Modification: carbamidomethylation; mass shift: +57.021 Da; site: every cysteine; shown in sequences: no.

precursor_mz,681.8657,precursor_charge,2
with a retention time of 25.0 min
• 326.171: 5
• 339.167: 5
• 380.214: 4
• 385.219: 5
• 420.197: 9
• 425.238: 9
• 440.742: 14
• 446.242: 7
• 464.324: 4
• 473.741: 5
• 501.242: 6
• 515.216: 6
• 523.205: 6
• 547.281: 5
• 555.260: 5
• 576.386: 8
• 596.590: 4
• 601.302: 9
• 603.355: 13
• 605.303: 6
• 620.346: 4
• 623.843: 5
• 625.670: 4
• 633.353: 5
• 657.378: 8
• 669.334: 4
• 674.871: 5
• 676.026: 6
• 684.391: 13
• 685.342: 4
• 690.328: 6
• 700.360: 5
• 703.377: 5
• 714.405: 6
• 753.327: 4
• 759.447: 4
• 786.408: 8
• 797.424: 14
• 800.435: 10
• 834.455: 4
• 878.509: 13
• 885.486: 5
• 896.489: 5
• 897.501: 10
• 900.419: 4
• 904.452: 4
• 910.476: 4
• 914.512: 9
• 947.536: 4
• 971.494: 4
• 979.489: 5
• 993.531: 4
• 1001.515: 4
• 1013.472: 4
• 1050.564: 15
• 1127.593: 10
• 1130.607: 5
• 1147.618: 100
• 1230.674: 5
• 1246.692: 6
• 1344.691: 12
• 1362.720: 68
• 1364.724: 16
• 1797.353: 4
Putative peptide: HVIILMTDGLHN (tentative)
Observed mass: 1361.717 Da
Interpreted peaks:
m/z 1362.720: precursor
m/z 576.386: b5
m/z 1230.674: b11
m/z 555.260: y5
m/z 900.419: y8

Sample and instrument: The sample comes from Homo sapiens. The protease used was trypsin. The instrument was maXis.